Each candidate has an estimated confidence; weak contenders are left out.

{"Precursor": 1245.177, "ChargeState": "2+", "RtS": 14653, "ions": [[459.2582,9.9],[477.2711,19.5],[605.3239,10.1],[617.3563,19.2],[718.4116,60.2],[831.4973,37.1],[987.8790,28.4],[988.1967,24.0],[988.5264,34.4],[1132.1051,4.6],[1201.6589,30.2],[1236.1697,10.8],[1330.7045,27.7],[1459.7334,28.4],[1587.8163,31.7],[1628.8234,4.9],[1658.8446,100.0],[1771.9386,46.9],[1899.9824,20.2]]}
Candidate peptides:
* ILSYLQIAQEEGAELLTGGKVEK: almost certain
Molecular formula: C111H185N27O37
Explained intensity: 81%
Backbone bonds with an ion: 12 of 22
Protein match: Aldehyde dehydrogenase (aldB-I, Q88QE9)
What each peak is: 459.2582: b4-H2O, 477.2711: b4, 617.3563: y6, 718.4116: b6, 831.4973: b7, 1132.1051: y21^2, 1201.6589: y12, 1236.1697: precursor-H2O^2, 1330.7045: y13, 1459.7334: y14, 1587.8163: y15, 1658.8446: b15, 1771.9386: b16, 1899.9824: y18

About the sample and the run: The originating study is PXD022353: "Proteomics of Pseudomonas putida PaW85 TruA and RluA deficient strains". The sample originates from Pseudomonas putida KT2440. Sample details: strain: PaW85 (KT2440 isogenic); material: whole cells; genotype: rluA deletion; medium: M9 glucose + casamino acids; time: mid-log phase. The protease here was trypsin. The measurements were made on LTQ Orbitrap XL.